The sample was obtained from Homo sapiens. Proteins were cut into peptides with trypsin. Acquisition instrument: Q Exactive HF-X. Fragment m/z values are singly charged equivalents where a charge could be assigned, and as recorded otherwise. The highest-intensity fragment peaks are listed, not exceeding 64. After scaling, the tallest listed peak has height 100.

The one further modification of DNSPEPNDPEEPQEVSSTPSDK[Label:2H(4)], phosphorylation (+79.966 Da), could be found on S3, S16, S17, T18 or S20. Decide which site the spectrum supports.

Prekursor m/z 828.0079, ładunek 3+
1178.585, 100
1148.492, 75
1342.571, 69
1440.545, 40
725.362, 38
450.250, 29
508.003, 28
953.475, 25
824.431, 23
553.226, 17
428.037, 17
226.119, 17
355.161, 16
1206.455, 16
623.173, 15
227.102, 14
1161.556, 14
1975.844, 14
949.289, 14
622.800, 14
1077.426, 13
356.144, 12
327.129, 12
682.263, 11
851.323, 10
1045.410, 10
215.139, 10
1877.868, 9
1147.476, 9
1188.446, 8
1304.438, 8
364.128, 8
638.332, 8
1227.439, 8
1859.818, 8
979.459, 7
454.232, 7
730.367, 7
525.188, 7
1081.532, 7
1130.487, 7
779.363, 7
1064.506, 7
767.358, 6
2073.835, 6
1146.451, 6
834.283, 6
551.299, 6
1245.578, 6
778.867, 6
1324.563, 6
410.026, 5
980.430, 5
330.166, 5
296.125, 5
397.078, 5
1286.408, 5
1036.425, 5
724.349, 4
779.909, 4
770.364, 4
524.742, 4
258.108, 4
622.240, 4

DNS[Phospho]PEPNDPEEPQEVSSTPSDK[Label:2H(4)], modified at S3. A modification at S3 accounts for y7+ at 725.362, y9+ at 953.475 and y11+ at 1178.585, whereas one at S16 does not. Agreement with y7+ at 725.362, y9+ at 953.475 and y11+ at 1178.585 is found for S3 but not for S17. Fits S3, not T18: y7+ at 725.362, y9+ at 953.475 and y11+ at 1178.585.

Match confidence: secure
Peak annotations: [(1178.585, "y11+"), (725.362, "y7+"), (450.250, "y4+"), (953.475, "y9+"), (824.431, "y8+"), (553.226, "internal PEPND"), (226.119, "internal PQ"), (355.161, "internal EPQ"), (1206.455, "b11-H3PO4+"), (623.173, "b5+"), (227.102, "internal PE"), (1161.556, "y11-NH3+"), (949.289, "b8+"), (1077.426, "b10-H3PO4+"), (356.144, "internal PEE"), (327.129, "internal PND"), (851.323, "b8-H3PO4+"), (1304.438, "b11+"), (638.332, "y6+"), (454.232, "internal PQEV"), (1081.532, "y10+"), (1064.506, "y10-NH3+"), (767.358, "y14++"), (551.299, "y5+"), (397.078, "b3+"), (258.108, "internal QE")]